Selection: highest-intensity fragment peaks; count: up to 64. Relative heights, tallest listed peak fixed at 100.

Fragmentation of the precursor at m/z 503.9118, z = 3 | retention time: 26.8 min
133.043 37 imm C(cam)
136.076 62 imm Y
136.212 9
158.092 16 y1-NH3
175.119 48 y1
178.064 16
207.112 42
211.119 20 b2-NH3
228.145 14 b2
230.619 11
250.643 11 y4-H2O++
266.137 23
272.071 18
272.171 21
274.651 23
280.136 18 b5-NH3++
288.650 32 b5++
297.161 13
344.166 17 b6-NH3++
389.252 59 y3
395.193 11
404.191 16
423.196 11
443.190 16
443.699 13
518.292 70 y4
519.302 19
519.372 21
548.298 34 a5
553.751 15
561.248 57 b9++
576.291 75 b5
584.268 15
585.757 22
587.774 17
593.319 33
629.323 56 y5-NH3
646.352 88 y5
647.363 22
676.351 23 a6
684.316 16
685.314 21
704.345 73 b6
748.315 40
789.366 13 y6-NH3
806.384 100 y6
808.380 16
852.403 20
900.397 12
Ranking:
1) ARYNAQC[+57.0215]QETIR: 99%
Elemental formula: C61H100N22O21S
Theoretical neutral mass: 1508.7154 Da
Mass error: -1.2 ppm
Backbone bonds with an ion: 7 of 11
Protein match: Midkine (Mdk, P12025)
Precursor neutral mass: 1508.714 Da
Residues the ladder does not order: A1-R2, Y3-A5, T10-I11

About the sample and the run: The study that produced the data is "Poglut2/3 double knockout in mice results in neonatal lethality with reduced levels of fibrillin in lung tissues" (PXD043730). The sample was obtained from Mus musculus. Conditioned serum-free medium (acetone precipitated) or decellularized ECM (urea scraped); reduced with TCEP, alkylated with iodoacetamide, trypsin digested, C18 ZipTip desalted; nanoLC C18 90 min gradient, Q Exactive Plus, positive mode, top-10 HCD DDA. The digesting enzyme was trypsin. Method used for fragmentation: HCD.